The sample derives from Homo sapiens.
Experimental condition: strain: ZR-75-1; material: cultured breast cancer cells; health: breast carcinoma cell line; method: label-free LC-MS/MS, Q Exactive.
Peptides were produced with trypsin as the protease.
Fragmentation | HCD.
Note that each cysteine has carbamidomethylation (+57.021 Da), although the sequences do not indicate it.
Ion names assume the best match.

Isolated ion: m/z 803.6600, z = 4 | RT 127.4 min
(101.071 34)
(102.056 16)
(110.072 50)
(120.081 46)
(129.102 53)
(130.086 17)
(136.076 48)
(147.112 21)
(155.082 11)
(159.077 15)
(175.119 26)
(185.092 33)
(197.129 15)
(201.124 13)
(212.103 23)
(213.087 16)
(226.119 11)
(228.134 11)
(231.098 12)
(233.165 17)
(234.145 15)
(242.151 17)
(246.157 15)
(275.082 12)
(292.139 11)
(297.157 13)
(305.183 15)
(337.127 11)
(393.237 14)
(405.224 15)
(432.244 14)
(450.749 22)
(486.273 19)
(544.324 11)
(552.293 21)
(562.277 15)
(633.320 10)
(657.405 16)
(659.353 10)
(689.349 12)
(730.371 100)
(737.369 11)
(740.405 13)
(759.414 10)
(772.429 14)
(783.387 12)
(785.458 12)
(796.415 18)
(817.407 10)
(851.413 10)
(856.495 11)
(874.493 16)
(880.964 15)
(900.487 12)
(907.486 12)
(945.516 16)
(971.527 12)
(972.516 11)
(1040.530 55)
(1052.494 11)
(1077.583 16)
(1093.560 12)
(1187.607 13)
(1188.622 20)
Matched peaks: 147.112 y1 +K, 234.145 y2 +S, 305.183 y3 +A, 562.277 y5 +QE, 633.320 y6 +A, 730.371 y7 +P, 1040.530 y10 +PNV, 1187.607 y11 +F, 796.415 y15++, 689.349 y20+++, 851.413 y25+++, 213.087 b2 +DP, 659.353 b6, 772.429 b7 +L, 900.487 b8 +Q, 450.749 b8++, 971.527 b9 +A, 486.273 b9++, 129.102 y1-H2O, 130.086 y1-NH3, 185.092 a2, 155.082 int. PG, 159.077 int. AS, 197.129 int. PV, 212.103 int. PN, 242.151 int. LQ, 292.139 int. PGH, 297.157 int. PAQ, 405.224 int. PGHL, 544.324 int. PPVHL, 552.293 int. PGHLF, 657.405 int. PPVHLL, 101.071 Imm-Q, 102.056 Imm-E, 110.072 Imm-H, 120.081 Imm-F
Best hit: DPPVHLLQASSSAQSTPGHLFPNVPAQEASK at M+1
Chance of being right: 90%
Molecular formula: C141H220N40O46 | Theoretical neutral mass: 3209.6105 Da | Matched intensity: 66% | Protein's organism: Homo sapiens | Residues whose order the peaks leave open: D1-P2, P3-L6, S12-T16, P17-L20, P22-V24, Q27-E28